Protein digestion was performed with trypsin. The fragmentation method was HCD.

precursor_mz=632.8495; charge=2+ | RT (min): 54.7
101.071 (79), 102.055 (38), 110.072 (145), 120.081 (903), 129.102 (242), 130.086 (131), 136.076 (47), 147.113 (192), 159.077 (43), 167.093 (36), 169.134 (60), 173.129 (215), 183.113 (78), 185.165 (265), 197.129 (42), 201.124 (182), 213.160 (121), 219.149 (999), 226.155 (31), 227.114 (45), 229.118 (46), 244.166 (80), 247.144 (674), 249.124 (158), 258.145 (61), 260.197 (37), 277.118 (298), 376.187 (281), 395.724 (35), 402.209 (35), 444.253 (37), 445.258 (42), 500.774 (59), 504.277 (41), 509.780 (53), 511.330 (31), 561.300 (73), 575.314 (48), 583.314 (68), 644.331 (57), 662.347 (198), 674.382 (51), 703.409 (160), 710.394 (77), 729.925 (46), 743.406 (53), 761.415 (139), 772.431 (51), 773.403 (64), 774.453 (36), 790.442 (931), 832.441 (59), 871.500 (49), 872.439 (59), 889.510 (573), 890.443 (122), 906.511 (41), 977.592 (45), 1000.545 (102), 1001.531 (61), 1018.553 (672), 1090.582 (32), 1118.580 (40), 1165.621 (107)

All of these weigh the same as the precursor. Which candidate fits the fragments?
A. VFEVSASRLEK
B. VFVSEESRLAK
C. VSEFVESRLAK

A (VFEVSASRLEK). Matched b and y ion counts: 13 for A, 9 for B and 5 for C.

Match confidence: 99%
Peaks accounted for: 102.06 Imm-E; 120.08 Imm-F; 129.10 y1-H2O; 130.09 y1-NH3; 147.11 y1; 159.08 internal-SA; 201.12 internal-EV-CO; 219.15 a2; 229.12 internal-EV; 247.14 b2; 249.12 internal-FE-CO; 258.15 y2-H2O; 277.12 internal-FE; 376.19 b3; 395.72 y7^2; 402.21 internal-SASR; 445.26 y8^2; 500.77 y9-H2O^2; 509.78 y9^2; 583.31 y10^2; 703.41 y6; 772.43 y7-H2O; 790.44 y7; 871.50 y8-H2O; 889.51 y8; 1000.55 y9-H2O; 1001.53 y9-NH3; 1018.55 y9; 1090.58 a10; 1118.58 b10; 1165.62 y10